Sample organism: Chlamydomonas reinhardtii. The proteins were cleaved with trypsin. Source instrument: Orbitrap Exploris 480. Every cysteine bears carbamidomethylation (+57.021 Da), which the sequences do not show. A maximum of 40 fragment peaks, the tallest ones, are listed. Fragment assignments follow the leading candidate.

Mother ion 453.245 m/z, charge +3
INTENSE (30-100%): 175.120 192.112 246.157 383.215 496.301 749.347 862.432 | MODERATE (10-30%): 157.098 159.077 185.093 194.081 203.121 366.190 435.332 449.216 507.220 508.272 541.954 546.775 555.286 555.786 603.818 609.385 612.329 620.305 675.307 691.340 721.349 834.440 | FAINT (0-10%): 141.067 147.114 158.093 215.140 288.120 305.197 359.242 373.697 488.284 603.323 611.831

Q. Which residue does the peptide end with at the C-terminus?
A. Arginine (R).

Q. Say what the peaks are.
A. y1 (175.120); y2 (246.157); y3 (383.215); y3++ (192.112); y4 (496.301); y5 (609.385); y5++ (305.197); b5 (620.305); b6 (749.347); b7 (862.432); y1-NH3 (158.093); y3-NH3 (366.190); a6 (721.349); a7 (834.440)

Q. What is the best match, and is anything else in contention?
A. {"KYQEAELLHAR": "99%"}

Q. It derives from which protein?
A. Chlorophyll a-b binding protein, chloroplastic (CHLRE_02g110750v5, A0A2K3E2Y8), residues 208 to 218.